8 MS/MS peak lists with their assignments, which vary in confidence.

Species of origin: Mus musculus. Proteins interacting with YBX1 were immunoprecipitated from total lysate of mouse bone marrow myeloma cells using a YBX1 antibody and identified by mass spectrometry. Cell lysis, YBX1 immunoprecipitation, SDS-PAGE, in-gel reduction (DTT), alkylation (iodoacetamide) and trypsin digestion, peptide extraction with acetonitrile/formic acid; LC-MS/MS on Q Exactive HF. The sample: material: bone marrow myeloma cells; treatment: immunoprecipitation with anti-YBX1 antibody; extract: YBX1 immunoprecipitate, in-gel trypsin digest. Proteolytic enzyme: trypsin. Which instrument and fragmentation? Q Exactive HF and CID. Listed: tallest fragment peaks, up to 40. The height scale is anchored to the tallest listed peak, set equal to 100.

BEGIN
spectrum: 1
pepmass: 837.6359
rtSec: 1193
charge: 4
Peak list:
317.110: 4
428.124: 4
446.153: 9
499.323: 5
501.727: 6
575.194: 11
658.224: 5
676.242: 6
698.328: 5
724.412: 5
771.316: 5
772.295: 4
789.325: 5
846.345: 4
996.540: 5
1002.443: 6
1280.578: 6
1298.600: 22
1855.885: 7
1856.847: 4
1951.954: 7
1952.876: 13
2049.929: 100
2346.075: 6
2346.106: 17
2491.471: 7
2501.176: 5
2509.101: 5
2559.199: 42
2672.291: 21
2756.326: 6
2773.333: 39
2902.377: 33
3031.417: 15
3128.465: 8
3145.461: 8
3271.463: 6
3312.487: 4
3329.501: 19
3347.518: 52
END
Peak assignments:
499.323 y5+
996.540 y10+
1952.876 y19+
2049.929 y20+
2346.075 y23+
2559.199 y25+
2672.291 y26+
2773.333 y27+
2902.377 y28+
3031.417 y29+
3145.461 y30+
317.110 b3+
446.153 b4+
575.194 b5+
676.242 b6+
789.325 b7+
846.345 b8+
1002.443 b9+
501.727 b9++
1298.600 b12+
698.328 b13++
1951.954 y20-H3PO4+
2756.326 y27-NH3+
771.316 b7-H2O+
772.295 b7-NH3+
1280.578 b12-H2O+
3347.518 prec+
What it could be:
1) SDNEETLGRPAQPPNAGES[Phospho]PHSPGVEDAPIAK, 45%
2) SDNEETLGRPAQPPNAGESPHS[Phospho]PGVEDAPIAK, 35%

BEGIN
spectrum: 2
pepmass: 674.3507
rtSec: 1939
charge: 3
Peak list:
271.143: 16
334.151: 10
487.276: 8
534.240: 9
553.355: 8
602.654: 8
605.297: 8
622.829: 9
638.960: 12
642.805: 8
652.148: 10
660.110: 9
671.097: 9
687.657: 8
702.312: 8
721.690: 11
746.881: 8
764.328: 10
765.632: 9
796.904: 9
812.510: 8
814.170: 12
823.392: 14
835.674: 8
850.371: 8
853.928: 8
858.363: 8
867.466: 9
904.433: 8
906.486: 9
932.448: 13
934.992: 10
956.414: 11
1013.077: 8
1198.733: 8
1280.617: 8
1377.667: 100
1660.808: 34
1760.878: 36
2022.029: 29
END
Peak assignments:
823.392 y6+
605.297 y9++
1280.617 y10+
1377.667 y11+
1760.878 y15+
What it could be:
1) LFVGNLPAD[Carbamidomethyl]ITEDEFKR, 35%

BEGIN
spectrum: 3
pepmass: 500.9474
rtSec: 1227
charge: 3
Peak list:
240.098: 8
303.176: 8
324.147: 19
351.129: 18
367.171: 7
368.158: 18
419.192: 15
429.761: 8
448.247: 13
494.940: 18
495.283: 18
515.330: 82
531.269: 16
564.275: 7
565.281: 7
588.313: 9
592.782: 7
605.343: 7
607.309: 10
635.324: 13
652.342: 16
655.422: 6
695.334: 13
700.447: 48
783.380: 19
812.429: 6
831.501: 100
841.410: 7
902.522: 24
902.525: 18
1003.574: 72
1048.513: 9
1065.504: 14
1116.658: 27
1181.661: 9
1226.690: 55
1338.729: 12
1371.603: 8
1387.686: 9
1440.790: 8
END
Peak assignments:
303.176 y2+
515.330 y4+
700.447 y5+
902.525 y7+
1003.574 y8+
1116.658 y9+
240.098 b2-NH3+
367.171 b3-H2O+
368.158 b3-NH3+
652.342 b6-H2O+
783.380 b7-H2O+
What it could be:
1) QQQLTAMK[Carbamidomethyl]VIQR, 35%
2) QQQLTAMK[Carbamidomethyl]VLQR, 35%

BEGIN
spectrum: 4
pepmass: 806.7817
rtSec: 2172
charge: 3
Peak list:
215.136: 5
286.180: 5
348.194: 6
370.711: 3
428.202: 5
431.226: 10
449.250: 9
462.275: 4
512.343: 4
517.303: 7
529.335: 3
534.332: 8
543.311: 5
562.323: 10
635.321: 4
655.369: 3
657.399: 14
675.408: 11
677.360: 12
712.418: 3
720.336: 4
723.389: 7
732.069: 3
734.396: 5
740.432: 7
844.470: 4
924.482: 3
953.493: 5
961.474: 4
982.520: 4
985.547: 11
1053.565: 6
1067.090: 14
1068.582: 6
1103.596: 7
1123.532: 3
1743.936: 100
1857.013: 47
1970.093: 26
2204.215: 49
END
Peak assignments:
677.360 y5+
1743.936 y14+
1857.013 y15+
1970.093 y16+
985.547 y16++
1067.090 y17++
2204.215 y18+
215.136 b2+
286.180 b3+
562.323 b5+
675.408 b6+
431.226 b4-H2O+
657.399 b6-H2O+
534.332 a5+
348.194 int. LAY
What it could be:
1) TLAYLLPAIVHINH[Carbamidomethyl]QPYLER, 20%
2) TLAYLLPAIVH[Carbamidomethyl]INHQPYLER, 15%

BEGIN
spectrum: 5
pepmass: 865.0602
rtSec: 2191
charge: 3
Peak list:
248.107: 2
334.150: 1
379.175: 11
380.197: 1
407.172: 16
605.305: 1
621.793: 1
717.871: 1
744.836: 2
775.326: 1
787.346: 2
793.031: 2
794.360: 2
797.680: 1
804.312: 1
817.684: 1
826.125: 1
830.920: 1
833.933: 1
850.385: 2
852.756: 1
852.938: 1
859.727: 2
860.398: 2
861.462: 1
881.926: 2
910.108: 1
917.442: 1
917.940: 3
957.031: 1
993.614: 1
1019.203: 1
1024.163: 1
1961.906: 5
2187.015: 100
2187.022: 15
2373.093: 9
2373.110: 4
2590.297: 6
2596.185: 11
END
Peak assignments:
621.793 y10++
1961.906 y17+
2187.015 y19+
2373.093 y20+
407.172 b2+
744.836 b12++
794.360 b13++
379.175 a2+
What it could be:
1) [Carbamidomethyl]-YWPQEAGEYAVHVLC[Carbamidomethyl]NSEDIR, 30%

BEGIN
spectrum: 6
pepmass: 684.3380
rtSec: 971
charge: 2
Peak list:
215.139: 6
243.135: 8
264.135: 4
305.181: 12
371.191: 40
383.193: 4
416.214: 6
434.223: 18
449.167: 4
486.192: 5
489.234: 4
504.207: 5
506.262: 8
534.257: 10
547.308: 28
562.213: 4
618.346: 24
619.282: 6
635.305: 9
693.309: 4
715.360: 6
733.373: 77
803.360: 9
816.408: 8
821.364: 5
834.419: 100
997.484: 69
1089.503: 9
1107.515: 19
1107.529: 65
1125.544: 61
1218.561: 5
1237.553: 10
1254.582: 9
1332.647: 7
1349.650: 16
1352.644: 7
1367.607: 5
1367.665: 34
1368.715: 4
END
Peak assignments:
305.181 y3+
434.223 y4+
547.308 y5+
618.346 y6+
733.373 y7+
834.419 y8+
997.484 y9+
1125.544 y10+
1254.582 y11+
243.135 b2+
371.191 b3+
534.257 b4+
635.305 b5+
821.364 b7+
416.214 y4-H2O+
715.360 y7-H2O+
816.408 y8-H2O+
1107.529 y10-H2O+
1237.553 y11-NH3+
619.282 y11-NH3++
803.360 b7-H2O+
215.139 a2+
506.262 a4+
1367.665 prec+
What it could be:
1) LEQYTN[Deamidated]AIEGTK, 99%
Bonds covered: 9 of 11 | Protein: Caldesmon 1 (Cald1, E9QA15) | Position in protein: 654-665

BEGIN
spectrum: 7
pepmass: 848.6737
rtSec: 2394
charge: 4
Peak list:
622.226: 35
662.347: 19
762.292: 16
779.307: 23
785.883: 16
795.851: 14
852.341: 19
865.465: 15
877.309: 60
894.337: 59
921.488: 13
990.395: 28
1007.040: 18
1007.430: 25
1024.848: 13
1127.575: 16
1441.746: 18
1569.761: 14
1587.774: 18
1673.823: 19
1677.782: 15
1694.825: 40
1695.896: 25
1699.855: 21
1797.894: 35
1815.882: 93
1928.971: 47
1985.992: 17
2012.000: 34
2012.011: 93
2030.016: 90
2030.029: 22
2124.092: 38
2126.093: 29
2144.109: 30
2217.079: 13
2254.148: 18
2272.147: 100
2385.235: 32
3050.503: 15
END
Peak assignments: no assignments
What it could be: unassigned

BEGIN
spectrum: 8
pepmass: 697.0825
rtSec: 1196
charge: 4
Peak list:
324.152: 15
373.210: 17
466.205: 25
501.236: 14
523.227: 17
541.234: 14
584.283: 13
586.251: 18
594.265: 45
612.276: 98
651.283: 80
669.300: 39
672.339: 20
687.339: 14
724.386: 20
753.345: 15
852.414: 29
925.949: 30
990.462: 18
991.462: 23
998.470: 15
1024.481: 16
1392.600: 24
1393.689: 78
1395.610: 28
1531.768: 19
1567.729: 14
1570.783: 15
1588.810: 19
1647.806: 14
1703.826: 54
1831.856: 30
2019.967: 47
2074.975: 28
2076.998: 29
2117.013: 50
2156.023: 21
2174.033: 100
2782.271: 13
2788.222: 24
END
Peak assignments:
1588.810 y14+
1703.826 y15+
852.414 y15++
925.949 y16++
990.462 y17++
2076.998 y18+
2174.033 y19+
612.276 b6+
1570.783 y14-H2O+
2156.023 y19-H2O+
466.205 b5-H2O+
594.265 b6-H2O+
584.283 a6+
586.251 int. PPEFD
What it could be:
1) AHSSTQPPEFDSGVETFSVH[Carbamidomethyl]TDKPK, 15%
2) AHSSTQPPEFDSGVETFSVHTDK[Carbamidomethyl]PK, 10%